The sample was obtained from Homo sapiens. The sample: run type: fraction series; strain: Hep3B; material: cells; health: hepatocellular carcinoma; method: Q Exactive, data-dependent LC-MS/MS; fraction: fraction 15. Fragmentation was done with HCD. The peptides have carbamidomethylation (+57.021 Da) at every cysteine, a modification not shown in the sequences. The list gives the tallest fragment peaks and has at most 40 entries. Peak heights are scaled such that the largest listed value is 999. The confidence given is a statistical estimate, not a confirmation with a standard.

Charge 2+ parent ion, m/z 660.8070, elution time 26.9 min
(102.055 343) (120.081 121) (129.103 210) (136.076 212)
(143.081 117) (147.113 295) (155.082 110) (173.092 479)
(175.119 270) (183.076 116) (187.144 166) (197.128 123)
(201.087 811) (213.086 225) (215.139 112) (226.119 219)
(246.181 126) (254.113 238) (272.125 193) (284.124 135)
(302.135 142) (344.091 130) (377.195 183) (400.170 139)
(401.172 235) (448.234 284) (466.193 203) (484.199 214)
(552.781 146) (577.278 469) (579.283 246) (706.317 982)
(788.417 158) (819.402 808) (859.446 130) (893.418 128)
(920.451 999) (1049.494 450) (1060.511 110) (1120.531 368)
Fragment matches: 175.12 y1 +R, 377.20 y3 +AM, 448.23 y4 +A, 577.28 y5 +E, 706.32 y6 +E, 819.40 y7 +L, 920.45 y8 +T, 1049.49 y9 +E, 1120.53 y10 +A, 201.09 b2 +EA, 272.13 b3 +A, 183.08 b2-18, 254.11 b3-18, 484.20 b5-18, 102.06 a1, 173.09 a2, 143.08 internal-AA, 187.14 internal-TL-28, 197.13 internal-TL-18, 215.14 internal-TL, 284.12 internal-AET-18, 302.14 internal-AET
Best match: EAAETLEEAAMR
Estimated confidence: 0.99
Formula: C53H89N15O22S; Monoisotopic mass: 1319.6027 Da; Intensity explained: 72%; Bond coverage: 9 of 11; Source protein: Kinesin light chain 1 (KLC1, Q07866); Position in protein: 481-492; Protein's organism: Homo sapiens; Observed mass: 1319.599 Da